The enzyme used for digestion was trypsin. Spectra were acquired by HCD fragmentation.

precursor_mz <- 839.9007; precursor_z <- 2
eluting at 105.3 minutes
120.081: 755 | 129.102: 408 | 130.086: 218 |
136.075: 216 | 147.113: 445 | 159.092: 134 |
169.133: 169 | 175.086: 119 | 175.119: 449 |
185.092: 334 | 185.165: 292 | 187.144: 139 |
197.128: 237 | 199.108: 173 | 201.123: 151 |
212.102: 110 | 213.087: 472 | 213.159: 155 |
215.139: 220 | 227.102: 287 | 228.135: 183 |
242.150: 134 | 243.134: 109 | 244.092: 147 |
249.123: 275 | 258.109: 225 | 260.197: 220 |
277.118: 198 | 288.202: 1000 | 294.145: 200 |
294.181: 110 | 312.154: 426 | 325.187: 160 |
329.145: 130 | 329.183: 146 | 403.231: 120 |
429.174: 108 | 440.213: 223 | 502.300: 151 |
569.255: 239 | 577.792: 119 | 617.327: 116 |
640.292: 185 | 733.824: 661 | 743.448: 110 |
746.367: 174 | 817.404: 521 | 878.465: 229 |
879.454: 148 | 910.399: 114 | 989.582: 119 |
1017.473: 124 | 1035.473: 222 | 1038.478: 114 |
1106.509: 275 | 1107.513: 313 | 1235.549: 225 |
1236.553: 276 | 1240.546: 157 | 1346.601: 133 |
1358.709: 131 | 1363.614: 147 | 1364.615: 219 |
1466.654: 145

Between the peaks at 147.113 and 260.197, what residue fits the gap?
The gap is 113.084, which matches leucine or isoleucine (L/I), residue mass 113.084.

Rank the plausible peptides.
#1 IVPEW(ox)QDYDQEIK (highly likely)

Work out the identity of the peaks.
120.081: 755 [unassigned] | 129.102: 408 [y1-H2O+] | 130.086: 218 [y1-NH3+] |
136.075: 216 [Y immonium] | 147.113: 445 [y1+] | 159.092: 134 [W immonium] |
169.133: 169 [unassigned] | 175.086: 119 [unassigned] | 175.119: 449 [unassigned] |
185.092: 334 [unassigned] | 185.165: 292 [a2+] | 187.144: 139 [unassigned] |
197.128: 237 [unassigned] | 199.108: 173 [unassigned] | 201.123: 151 [unassigned] |
212.102: 110 [unassigned] | 213.087: 472 [unassigned] | 213.159: 155 [b2+] |
215.139: 220 [unassigned] | 227.102: 287 [unassigned] | 228.135: 183 [unassigned] |
242.150: 134 [unassigned] | 243.134: 109 [unassigned] | 244.092: 147 [unassigned] |
249.123: 275 [unassigned] | 258.109: 225 [unassigned] | 260.197: 220 [y2+] |
277.118: 198 [unassigned] | 288.202: 1000 [unassigned] | 294.145: 200 [unassigned] |
294.181: 110 [unassigned] | 312.154: 426 [unassigned] | 325.187: 160 [unassigned] |
329.145: 130 [unassigned] | 329.183: 146 [unassigned] | 403.231: 120 [unassigned] |
429.174: 108 [unassigned] | 440.213: 223 [unassigned] | 502.300: 151 [unassigned] |
569.255: 239 [unassigned] | 577.792: 119 [unassigned] | 617.327: 116 [unassigned] |
640.292: 185 [unassigned] | 733.824: 661 [y11++] | 743.448: 110 [unassigned] |
746.367: 174 [unassigned] | 817.404: 521 [unassigned] | 878.465: 229 [unassigned] |
879.454: 148 [unassigned] | 910.399: 114 [unassigned] | 989.582: 119 [unassigned] |
1017.473: 124 [unassigned] | 1035.473: 222 [unassigned] | 1038.478: 114 [y8+] |
1106.509: 275 [unassigned] | 1107.513: 313 [unassigned] | 1235.549: 225 [unassigned] |
1236.553: 276 [unassigned] | 1240.546: 157 [y9+] | 1346.601: 133 [unassigned] |
1358.709: 131 [unassigned] | 1363.614: 147 [unassigned] | 1364.615: 219 [unassigned] |
1466.654: 145 [y11+]

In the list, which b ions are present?
b2.

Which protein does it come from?
UDP-glucose:glycoprotein glucosyltransferase 1 (UGGT1, Q9NYU2), residues 1509 to 1521.

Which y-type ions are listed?
y1, y2, y8, y9 and y11.

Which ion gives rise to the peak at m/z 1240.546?
The peak at m/z 1240.546 is y9+: the last 9 residues (WQDYDQEIK), charge 1+.